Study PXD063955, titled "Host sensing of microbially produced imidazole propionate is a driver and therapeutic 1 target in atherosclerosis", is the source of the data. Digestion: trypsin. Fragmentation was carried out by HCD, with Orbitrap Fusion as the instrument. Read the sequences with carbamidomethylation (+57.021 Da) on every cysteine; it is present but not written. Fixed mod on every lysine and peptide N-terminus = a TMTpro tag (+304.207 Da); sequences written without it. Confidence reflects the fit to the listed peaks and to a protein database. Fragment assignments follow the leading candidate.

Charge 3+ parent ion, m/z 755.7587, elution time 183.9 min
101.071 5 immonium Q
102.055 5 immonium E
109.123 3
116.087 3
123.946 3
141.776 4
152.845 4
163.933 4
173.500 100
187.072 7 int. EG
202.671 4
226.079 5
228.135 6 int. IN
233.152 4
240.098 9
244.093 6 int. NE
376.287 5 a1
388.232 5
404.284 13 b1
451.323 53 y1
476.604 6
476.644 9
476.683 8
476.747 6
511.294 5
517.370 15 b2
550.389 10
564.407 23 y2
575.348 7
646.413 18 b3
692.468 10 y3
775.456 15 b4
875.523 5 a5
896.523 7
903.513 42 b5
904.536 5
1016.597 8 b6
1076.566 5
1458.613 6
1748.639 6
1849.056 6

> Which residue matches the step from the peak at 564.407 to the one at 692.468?
The peaks are 128.061 apart, matching glutamine (Q) with residue mass 128.059.

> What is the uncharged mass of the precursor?
Subtract 1.00728 from the m/z and multiply the result by 3: 2264.254 Da.

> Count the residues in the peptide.
Residues: 14.

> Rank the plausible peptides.
VLEEQINEGEQQLK (almost certain, 99%)

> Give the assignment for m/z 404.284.
m/z 404.284 is labelled b1, which refers to the first residue (V), charge 1+.

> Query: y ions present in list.
y1, y2 and y3.

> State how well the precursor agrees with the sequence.
Calculated m/z: 755.7576; error: +1.5 ppm.